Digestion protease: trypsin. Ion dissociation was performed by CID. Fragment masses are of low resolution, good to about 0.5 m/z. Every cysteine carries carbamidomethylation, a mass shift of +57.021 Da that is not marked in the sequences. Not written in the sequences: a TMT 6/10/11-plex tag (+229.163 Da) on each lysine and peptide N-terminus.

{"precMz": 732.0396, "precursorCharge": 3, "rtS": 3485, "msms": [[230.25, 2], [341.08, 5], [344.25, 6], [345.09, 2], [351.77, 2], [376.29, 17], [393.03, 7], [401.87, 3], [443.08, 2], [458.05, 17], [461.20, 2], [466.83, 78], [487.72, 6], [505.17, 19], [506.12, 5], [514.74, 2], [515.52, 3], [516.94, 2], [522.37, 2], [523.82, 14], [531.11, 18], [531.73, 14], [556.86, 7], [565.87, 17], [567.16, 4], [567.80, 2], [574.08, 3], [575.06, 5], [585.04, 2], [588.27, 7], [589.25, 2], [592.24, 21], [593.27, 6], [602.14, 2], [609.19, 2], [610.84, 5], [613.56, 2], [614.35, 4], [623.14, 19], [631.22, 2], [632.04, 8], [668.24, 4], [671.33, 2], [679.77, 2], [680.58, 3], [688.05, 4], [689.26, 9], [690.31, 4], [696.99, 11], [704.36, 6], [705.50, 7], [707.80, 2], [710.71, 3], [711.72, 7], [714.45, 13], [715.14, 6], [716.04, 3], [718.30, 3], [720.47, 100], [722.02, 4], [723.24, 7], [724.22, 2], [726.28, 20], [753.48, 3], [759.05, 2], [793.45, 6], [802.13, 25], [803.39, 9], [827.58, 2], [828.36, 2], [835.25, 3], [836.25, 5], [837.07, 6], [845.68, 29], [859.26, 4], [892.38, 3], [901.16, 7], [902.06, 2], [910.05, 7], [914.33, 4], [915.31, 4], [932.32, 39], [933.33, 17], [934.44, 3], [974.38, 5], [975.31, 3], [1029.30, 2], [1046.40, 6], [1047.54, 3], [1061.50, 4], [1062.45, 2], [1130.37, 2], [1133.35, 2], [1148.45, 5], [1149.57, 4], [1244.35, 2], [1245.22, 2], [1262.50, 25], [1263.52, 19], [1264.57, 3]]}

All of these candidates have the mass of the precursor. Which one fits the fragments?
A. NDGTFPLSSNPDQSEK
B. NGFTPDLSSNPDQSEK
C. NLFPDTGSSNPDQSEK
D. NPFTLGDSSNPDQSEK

D, namely NPFTLGDSSNPDQSEK.

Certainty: confident, 99%
Annotated peaks: 376.29 y1, 466.83 y6++, 505.17 y2, 506.12 y2 isotope, 523.82 y7++, 531.11 b8++, 565.87 b9-H2O++, 567.16 y8++, 588.27 b3, 589.25 b3 isotope, 592.24 y3, 593.27 y3 isotope, 610.84 y9++, 623.14 b10-H2O++ or b10-NH3++, 668.24 y10++, 689.26 b4, 690.31 b4 isotope, 696.99 y11++, 720.47 y4, 726.28 precursor-H2O+++, 802.13 b13++, 835.25 y5, 845.68 b14++, 914.33 y6-H2O, 932.32 y6, 933.33 y6 isotope, 974.38 b7, 975.31 b7 isotope, 1046.40 y7, 1047.54 y7 isotope, 1061.50 b8, 1062.45 b8 isotope, 1148.45 b9, 1149.57 b9 isotope, 1262.50 b10, 1263.52 b10 isotope